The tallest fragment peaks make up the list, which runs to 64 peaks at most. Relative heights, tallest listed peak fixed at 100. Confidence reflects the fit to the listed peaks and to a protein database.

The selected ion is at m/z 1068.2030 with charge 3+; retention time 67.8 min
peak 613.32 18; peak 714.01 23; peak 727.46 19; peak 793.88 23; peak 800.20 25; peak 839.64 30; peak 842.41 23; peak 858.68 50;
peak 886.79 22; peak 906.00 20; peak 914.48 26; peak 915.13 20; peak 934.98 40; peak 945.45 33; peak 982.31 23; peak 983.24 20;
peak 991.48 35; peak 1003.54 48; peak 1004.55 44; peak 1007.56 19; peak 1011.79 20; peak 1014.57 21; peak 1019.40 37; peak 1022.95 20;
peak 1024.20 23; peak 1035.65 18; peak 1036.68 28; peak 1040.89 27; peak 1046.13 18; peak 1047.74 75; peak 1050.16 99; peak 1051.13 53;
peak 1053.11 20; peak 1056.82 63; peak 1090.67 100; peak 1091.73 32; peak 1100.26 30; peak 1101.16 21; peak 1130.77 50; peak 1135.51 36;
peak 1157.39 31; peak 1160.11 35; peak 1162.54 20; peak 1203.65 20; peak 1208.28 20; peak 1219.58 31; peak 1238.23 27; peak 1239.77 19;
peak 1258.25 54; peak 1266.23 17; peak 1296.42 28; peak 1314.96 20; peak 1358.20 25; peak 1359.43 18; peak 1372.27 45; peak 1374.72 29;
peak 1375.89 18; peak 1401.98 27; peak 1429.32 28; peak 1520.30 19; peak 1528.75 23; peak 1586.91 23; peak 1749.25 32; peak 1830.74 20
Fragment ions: 1003.54 y9 | 1090.67 y10 | 1203.65 y11 | 1374.72 y13 | 1239.77 b11 | 1586.91 b14 | 793.88 b14++ | 858.68 b15++ | 915.13 b16++ | 1056.82 b19++ | 1258.25 b23++ | 1372.27 b25++ | 1528.75 b28++ | 1036.68 b9-H2O | 906.00 b16-H2O++ | 991.48 b18-H2O++ | 1091.73 y10 M+1 | 1375.89 y13 M+1
Candidate peptides:
1. ALNDLDRQQNASFIQ[+0.9840]LGNLSGEEEVLAEK (0.30)
2. ALNDLDRQQNASFIQLGN[+0.9840]LSGEEEVLAEK (0.25)
3. ALN[+0.9840]DLDRQQNASFIQLGNLSGEEEVLAEK (0.10)
4. ALNDLDRQQN[+0.9840]ASFIQLGNLSGEEEVLAEK (0.10)
5. another sequence or form (0.25)
Localization is not certain.

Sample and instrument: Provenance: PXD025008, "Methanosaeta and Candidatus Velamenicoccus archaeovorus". Experimental condition: run type: fraction series; organism: Methanosaeta and Candidatus Velamenicoccus archaeovorus (enrichment culture); material: cells; medium: methanogenic medium with limonene as carbon source; fraction: gel slice 02. Enzymatic digestion was performed using trypsin. How were the spectra acquired? On LTQ Orbitrap Velos, using CID. Fragment tolerance: 0.5 m/z.